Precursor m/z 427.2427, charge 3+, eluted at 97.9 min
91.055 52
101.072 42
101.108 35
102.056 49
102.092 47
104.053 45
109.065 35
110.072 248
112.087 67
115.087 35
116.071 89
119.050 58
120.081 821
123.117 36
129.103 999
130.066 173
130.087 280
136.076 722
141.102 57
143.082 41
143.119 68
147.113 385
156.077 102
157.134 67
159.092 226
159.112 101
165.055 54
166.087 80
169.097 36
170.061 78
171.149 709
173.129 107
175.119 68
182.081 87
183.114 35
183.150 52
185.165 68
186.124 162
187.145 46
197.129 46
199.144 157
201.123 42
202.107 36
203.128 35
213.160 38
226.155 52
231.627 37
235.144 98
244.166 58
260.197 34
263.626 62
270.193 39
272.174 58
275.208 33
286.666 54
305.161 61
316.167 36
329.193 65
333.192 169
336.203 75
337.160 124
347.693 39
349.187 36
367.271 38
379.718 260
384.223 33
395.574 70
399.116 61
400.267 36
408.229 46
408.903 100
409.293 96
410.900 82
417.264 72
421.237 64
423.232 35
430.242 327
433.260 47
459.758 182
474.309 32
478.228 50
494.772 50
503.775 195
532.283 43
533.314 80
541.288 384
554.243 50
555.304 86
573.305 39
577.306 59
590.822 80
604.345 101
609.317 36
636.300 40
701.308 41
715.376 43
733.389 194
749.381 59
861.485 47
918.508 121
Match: VVYGKEASIWK (confident)
Modifications: none
Monoisotopic mass: 1278.6972 Da
Precursor error: +7.1 ppm
Intensity explained: 46%
Bonds covered: 9 of 10
Neutral mass: 1278.706 Da
Explained peaks: 147.113 y1; 333.192 y2; 533.314 y4; 604.345 y5; 733.389 y6; 861.485 y7; 918.508 y8; 459.758 y8 2+; 541.288 y9 2+; 590.822 y10 2+; 199.144 b2; 129.103 y1-H2O; 130.087 y1-NH3; 316.167 y2-NH3; 715.376 y6-H2O; 532.283 y9-H2O 2+; 171.149 a2; 421.237 prec-H2O 3+; 349.187 internal YGK; 478.228 internal YGKE; 101.108 K immonium; 102.056 E immonium; 136.076 Y immonium; 159.092 W immonium

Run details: Origin (species): Homo sapiens. Peptides were fragmented with HCD.